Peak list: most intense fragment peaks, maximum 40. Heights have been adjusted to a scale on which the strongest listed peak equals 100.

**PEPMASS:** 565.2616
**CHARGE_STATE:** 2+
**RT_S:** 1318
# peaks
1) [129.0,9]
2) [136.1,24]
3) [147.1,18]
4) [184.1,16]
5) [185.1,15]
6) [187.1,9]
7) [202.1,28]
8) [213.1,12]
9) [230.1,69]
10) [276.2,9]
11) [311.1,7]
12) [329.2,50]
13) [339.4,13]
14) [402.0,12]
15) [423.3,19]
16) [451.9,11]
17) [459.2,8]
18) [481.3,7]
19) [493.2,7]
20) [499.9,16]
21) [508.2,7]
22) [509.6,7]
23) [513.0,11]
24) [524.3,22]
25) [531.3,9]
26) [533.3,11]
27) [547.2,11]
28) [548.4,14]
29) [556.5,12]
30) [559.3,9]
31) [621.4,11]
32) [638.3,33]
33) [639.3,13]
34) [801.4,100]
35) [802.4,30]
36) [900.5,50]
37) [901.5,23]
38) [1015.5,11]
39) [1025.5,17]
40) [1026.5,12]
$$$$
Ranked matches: {"NDVYNTFEK": "almost certain"}
Modifications: none
Elemental formula: C50H72N12O18
Calculated mass: 1128.5088 Da
Share of listed intensity explained: 71%
From protein: Transcriptional regulator, RpiR family (Ccel_1734, B8I2U2)
Organism: Ruminiclostridium cellulolyticum
Fragment matches:
- 129.0: y1-H2O
- 136.1: immonium Y
- 147.1: y1
- 202.1: a2
- 213.1: b2-NH3
- 230.1: b2
- 276.2: y2
- 311.1: b3-H2O
- 329.2: b3
- 423.3: y3
- 508.2: y8 2+
- 524.3: y4
- 556.5: precursor-H2O 2+
- 638.3: y5
- 639.3: y5 iso1
- 801.4: y6
- 802.4: y6 iso1
- 900.5: y7
- 901.5: y7 iso1
- 1015.5: y8

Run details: Recorded for this sample: organism: Ruminiclostridium cellulolyticum + Desulfovibrio vulgaris + Methanospirillum hungatei + Methanosaeta concilii; strain: H10 + Hildenborough + JF-1 + GP6; material: cells (quad-culture cell pellet); medium: modified VM medium with 10 g/L cellulose. The proteins underwent trypsin digestion. Setup: LTQ Orbitrap Elite, HCD. Fragment masses are of low resolution, good to about 0.5 m/z.